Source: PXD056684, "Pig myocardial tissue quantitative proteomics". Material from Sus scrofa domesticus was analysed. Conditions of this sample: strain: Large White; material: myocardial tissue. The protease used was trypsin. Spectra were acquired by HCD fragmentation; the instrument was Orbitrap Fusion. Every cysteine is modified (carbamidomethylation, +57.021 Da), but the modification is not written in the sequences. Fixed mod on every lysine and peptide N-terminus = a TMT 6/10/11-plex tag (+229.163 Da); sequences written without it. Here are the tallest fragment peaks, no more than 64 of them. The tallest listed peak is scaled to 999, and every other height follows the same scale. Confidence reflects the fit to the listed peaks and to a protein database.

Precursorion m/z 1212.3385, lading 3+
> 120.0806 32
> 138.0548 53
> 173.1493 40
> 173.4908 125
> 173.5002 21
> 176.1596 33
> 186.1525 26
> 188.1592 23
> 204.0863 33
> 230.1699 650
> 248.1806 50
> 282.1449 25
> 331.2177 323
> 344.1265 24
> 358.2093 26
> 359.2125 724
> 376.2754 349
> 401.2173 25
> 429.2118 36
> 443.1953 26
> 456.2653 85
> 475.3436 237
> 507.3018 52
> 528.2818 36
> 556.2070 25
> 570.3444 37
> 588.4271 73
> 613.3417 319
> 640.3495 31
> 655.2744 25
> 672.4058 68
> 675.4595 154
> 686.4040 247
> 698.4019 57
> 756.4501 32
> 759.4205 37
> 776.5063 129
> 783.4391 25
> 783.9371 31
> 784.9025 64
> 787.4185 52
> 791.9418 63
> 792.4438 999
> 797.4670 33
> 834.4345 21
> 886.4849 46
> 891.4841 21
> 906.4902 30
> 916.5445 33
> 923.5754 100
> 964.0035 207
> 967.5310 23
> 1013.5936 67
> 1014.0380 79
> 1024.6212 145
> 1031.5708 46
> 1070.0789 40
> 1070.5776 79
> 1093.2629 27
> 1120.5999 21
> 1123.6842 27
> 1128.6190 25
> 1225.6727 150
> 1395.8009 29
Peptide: EPPSFVQKPDPMDVLTGTNVTFTSIVK - 0.99
Modified residues: only the fixed ones | Calculated mass: 3633.9937 Da | Error: +0.0 ppm | Intensity explained: 77% | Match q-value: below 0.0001 | Protein: Titin (A0A480SN35) | Residues: 3240-3266 | Organism: Sus scrofa | Measured neutral mass: 3633.994 Da | Residues whose order the peaks leave open: P3-S4, Q7-K8, P9-D10, P11-M12, V14-L15, G17-N19
Peak annotations: {"y1": 376.2754, "y2": 475.3436, "y3": 588.4271, "y4": 675.4595, "y5": 776.5063, "y6": 923.5754, "y7": 1024.6212, "y8": 1123.6842, "y11": 1395.8009, "y11++": 698.4019, "b1": 359.2125, "b2": 456.2653, "b4": 640.3495, "b5": 787.4185, "b6": 886.4849, "b8++": 686.4040, "b10++": 792.4438, "b12++": 906.4902, "b13++": 964.0035, "b15++": 1070.0789, "b16++": 1120.5999, "b10-H2O++": 783.4391, "b10-NH3++": 783.9371, "a1": 331.2177, "a5": 759.4205, "int. PPS": 282.1449, "int. DPM": 344.1265, "int. PPSF": 429.2118, "int. PMDV": 443.1953, "int. PPSFV": 528.2818, "int. PDPMD": 556.2070, "int. KPD": 570.3444, "int. PDPMDV": 655.2744, "int. PSFVQK": 916.5445, "immonium F": 120.0806, "tag ion": 230.1699, "b15++ 13C": 1070.5776}